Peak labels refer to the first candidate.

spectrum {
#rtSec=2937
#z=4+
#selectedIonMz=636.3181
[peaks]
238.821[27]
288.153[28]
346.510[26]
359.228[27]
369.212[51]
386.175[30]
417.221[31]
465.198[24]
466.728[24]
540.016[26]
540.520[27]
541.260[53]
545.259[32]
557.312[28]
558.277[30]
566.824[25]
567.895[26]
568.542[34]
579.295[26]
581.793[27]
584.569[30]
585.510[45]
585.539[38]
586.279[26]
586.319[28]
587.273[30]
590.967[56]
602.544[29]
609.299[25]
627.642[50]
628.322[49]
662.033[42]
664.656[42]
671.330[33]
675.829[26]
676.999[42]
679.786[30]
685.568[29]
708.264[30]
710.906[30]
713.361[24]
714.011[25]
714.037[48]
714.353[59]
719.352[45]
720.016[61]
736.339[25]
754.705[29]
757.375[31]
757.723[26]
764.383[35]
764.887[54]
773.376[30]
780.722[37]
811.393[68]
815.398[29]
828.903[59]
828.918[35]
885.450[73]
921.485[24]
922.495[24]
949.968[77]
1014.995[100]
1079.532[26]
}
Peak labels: 369.212 is b4-H2O, 586.319 is y9²⁺, 719.352 is y17³⁺, 764.383 is y12²⁺, 764.887 is y12²⁺ M+1, 773.376 is b7, 811.393 is b14²⁺, 828.903 is y13²⁺, 885.450 is y14²⁺, 921.485 is y7, 922.495 is y7 M+1, 949.968 is y15²⁺
Assignment: VSSLQEELENNQHILNDFREK
Certainty: high
Chemical formula: C108H172N32O39 | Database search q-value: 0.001 | Protein match: Chromosome partition protein Smc (NEF87_001709, A0ABY6HS80) | Location: 144-164 | Organism: Candidatus Lokiarchaeum | Order taken from the database: V1-L4, Q5-E6, N10-Q12, H13-I14, L15-K21

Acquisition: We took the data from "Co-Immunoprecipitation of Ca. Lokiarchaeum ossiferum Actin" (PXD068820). The sample originates from Candidatus Lokiarchaeum ossiferum. Recorded for this sample: material: formaldehyde-crosslinked cell lysate; treatment: anti-Lokiactin antibody pull-down; extract: immunoprecipitation, on-bead digest. Digestion enzyme: trypsin. Data acquired on timsTOF HT.